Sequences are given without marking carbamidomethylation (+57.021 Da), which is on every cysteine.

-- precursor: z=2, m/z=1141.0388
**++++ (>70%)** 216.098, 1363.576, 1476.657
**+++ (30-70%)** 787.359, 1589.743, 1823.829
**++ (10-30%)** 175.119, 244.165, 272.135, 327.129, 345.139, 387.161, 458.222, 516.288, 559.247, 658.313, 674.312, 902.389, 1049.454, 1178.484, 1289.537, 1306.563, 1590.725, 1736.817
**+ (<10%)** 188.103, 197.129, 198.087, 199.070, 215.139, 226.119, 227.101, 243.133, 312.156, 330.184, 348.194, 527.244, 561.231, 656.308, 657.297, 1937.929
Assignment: NTEISFILGQEFDEVTADD[-18.0106]R
Estimated confidence: 90%
Other candidates: none in contention
Mods: dehydration on D19; Chemical formula: C99H149N25O37; Calculated monoisotopic mass: 2280.0546 Da; Explained intensity: 88%; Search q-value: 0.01
Peak annotations:
y1 175.119
y2 272.135
y3 387.161
y5 559.247
y6 658.313
y7 787.359
y8 902.389
y9 1049.454
y10 1178.484
y11 1306.563
y12 1363.576
y13 1476.657
y14 1589.743
y15 1736.817
y16 1823.829
b2 216.098
b3 345.139
b4 458.222
y11-NH3 1289.537
b2-H2O 198.087
b2-NH3 199.070
b3-H2O 327.129
b5-H2O 527.244
b6-H2O 674.312
a2 188.103
int EI-CO 215.139
int EI 243.133
int ISF-H2O 330.184
int ISF 348.194

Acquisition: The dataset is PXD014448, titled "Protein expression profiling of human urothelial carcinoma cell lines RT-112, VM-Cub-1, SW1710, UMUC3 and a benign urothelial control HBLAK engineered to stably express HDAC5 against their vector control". Sample: Homo sapiens. Cells lysed in urea/thiourea/CHAPS buffer, proteins stacked in acrylamide gel, in-gel trypsin digestion; label-free LC-MS on Ultimate 3000 RSLC with 2 h gradient and Q Exactive Plus, data-dependent top10; MaxQuant LFQ. Sample conditions: strain: RT-112; material: cultured cells; genotype: empty vector control; health: urothelial carcinoma; medium: DMEM GlutaMAX with 10% fetal calf serum. Proteolysis was carried out with trypsin. Fragment ions were generated by HCD.